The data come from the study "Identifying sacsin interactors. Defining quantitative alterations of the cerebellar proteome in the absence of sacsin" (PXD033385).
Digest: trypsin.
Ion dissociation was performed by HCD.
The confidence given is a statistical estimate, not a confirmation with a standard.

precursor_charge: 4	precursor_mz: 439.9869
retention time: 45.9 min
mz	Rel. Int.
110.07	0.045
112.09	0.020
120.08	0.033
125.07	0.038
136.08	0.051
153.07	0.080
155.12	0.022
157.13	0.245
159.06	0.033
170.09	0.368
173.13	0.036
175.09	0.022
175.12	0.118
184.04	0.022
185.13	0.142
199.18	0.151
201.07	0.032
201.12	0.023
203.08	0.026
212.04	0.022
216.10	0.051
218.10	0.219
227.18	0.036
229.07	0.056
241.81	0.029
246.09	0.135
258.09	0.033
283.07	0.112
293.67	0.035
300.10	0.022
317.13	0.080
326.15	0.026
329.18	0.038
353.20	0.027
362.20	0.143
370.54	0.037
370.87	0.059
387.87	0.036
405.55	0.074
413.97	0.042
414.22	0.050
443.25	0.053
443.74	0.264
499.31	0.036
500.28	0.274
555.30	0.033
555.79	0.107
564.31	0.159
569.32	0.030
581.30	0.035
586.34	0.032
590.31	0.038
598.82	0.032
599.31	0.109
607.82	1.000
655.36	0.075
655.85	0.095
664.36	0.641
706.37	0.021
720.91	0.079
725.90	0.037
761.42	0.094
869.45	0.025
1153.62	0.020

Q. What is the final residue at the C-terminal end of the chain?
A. Arginine (R).

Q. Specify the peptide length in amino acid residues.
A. 15 residues.

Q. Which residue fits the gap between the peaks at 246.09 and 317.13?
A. A difference of 71.04 is observed; it matches alanine (A), residue mass 71.04.

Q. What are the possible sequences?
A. NMALLSQLYHSPARR
Conf.: 0.99

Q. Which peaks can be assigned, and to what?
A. 607.82 is y10²⁺; 664.36 is y11²⁺; 500.28 is y8²⁺; 443.74 is y7²⁺; 157.13 is AL-CO internal; 218.10 is a2; 564.31 is y9²⁺; 199.18 is LL-CO internal; 362.20 is y6²⁺; 185.13 is AL internal; 246.09 is b2; 175.12 is y1; 599.31 is y10-NH3²⁺; 555.79 is y9-NH3²⁺; 655.85 is y11-NH3²⁺; 317.13 is b3; 720.91 is y12²⁺; 655.36 is y11-H2O²⁺; 405.55 is y10³⁺; 229.07 is b2-NH3; 443.25 is y11³⁺; 216.10 is SQ internal; 136.08 is imm(Y); 110.07 is imm(H); 329.18 is LSQ internal; 227.18 is LL internal; 499.31 is y4; 173.13 is LS-CO internal; 293.67 is y5²⁺; 555.30 is y9-H2O²⁺; 586.34 is y5; 598.82 is y10-H2O²⁺; 569.32 is y5-NH3; 241.81 is y6³⁺; 353.20 is y6-H2O²⁺; 203.08 is MA internal; 201.12 is LS internal; 175.09 is MA-CO internal; 300.10 is b3-NH3; 706.37 is y6-NH3; 112.09 is imm(R-NH3)